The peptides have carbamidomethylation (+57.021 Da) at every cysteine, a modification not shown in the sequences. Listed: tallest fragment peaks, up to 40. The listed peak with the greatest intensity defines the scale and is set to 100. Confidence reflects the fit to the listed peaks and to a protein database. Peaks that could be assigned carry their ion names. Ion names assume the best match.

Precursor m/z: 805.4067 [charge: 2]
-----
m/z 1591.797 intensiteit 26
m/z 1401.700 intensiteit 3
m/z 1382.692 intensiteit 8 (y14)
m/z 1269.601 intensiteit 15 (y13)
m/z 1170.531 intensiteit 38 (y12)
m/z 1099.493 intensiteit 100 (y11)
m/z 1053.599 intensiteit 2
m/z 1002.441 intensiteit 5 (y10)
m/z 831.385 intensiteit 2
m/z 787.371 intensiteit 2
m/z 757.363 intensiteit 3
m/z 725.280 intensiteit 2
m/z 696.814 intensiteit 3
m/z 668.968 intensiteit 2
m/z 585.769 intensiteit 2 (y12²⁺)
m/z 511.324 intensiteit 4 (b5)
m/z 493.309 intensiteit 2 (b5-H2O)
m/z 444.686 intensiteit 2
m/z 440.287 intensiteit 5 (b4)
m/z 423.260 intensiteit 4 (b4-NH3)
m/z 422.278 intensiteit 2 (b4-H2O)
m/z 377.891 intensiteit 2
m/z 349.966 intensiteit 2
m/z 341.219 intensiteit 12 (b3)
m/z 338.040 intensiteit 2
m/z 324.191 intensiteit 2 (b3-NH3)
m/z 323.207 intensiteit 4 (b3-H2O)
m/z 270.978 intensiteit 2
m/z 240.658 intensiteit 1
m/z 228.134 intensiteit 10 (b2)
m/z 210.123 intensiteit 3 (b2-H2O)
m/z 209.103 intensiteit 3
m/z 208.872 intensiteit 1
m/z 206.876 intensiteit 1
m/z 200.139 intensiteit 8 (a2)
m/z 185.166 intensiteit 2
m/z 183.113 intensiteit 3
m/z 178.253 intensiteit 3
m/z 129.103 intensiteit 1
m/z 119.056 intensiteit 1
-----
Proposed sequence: QVLVAPGNAGTACSEK(+8.01) [90%]
Modified residues: a heavy SILAC label on K16
Monoisotopic mass: 1608.8021 Da
Mass error: -2.0 ppm
Matched intensity: 77%
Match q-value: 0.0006
Protein match: Trifunctional purine biosynthetic protein adenosine-3 (GART, P22102)
Organism: Homo sapiens
Neutral mass: 1608.799 Da
Residues whose order the peaks leave open: Q1-V2, G7-K16

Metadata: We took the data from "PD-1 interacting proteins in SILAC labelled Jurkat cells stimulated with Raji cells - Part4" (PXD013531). The analysed material came from Homo sapiens. Recorded for this sample: strain: Jurkat T cells with heavy-labelled Raji B cells; material: PD-1-OST affinity-purified complexes from cell lysate; extract: Strep-Tactin affinity purification. The enzyme used for digestion was trypsin. For these measurements the instrument was Orbitrap Fusion Lumos. Where isotope peaks gave a fragment's charge, it was converted to its singly charged m/z.